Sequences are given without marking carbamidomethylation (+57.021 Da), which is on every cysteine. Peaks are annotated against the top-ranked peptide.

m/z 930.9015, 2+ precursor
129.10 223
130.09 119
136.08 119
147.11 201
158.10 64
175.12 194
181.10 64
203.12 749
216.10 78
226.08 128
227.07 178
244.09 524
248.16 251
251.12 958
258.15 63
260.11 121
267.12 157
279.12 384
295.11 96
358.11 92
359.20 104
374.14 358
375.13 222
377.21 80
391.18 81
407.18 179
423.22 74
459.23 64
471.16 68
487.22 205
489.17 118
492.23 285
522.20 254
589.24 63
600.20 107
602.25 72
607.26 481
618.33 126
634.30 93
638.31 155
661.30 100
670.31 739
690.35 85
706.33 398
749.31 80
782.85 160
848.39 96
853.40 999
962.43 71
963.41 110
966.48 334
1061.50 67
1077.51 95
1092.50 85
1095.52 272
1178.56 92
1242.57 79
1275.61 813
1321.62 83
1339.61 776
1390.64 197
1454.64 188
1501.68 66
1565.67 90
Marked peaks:
y1 147.11
y2 248.16
y3 377.21
y4 492.23
y5 607.26
y6 706.33
y7 853.40
y8 966.48
y9 1095.52
y10 1242.57
y11 1339.61
y11^2+ 670.31
y12 1454.64
b2 279.12
b3 407.18
b4 522.20
y1-18 129.10
y1-17 130.09
y3-18 359.20
y5-18 589.24
y9-18 1077.51
y10-64 1178.56
y11-64 1275.61
y11-64^2+ 638.31
y11-18^2+ 661.30
y12-64 1390.64
y13-17 1565.67
y13-18^2+ 782.85
a2 251.12
internal-QD-28 216.10
internal-QD 244.09
internal-MQ 260.11
internal-PM(ox)E 374.14
internal-MQD 375.13
internal-PM(ox)EI 487.22
internal-DPM(ox)E 489.17
internal-PM(ox)EIF 634.30
Call: FMQDPM(ox)EIFVDDETK
Confidence in the match: 99%
Elemental formula: C81H121N17O29S2; Theoretical neutral mass: 1859.7958 Da; Explained intensity: 77%; Neutral mass: 1859.788 Da

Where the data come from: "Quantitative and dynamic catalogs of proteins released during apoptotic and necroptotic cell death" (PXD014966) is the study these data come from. Sample organism: Homo sapiens. Conditions of this sample: time: 7 h; method: label-free. The peptides result from digestion with trypsin. MS2 fragmentation method: HCD.